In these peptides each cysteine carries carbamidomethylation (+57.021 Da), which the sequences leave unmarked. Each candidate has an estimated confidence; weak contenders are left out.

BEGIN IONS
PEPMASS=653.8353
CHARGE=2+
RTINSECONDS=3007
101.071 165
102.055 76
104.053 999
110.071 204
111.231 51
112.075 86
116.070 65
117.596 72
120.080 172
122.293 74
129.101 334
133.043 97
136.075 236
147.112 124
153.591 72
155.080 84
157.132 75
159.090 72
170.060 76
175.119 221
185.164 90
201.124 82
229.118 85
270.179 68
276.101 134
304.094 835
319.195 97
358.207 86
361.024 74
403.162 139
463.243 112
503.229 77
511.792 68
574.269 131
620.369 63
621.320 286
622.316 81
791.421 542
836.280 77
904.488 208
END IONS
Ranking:
- DGMVIGLGTGSTAK [99%]
Chemical formula: C54H95N15O20S | Precursor error: -2.9 ppm | Explained intensity: 56% | Cleavages seen: 7 of 13 | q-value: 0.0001 | Source protein: Ribose-5-phosphate isomerase A (rpiA, A0A0K2G6W0) | Location: 24-37 | Residues whose order the peaks leave open: D1-M3, G6-L7, G8-T9, G10-S11, T12-A13
Marked peaks:
ion	m/z
imm(M)	104.05
b3	304.09
y9	791.42
y1-H2O	129.10
y7	621.32
b4	403.16
a3	276.10
y1	147.11
y5	463.24
y3	319.20
y2-NH3	201.12
internal VIG	270.18

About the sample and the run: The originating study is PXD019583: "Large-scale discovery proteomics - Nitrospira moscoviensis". The biological material was derived from Nitrospira moscoviensis. Sample details: run type: fraction series; strain: M-1; genome: NZ_CP011801.1; material: cells; medium: NOB mineral salts medium with nitrite; setting: membrane bioreactor, steady state; extract: soluble protein fraction, high pH reversed-phase fractionated; fraction: high pH fraction 4. Enzyme: trypsin. Measured on Q Exactive.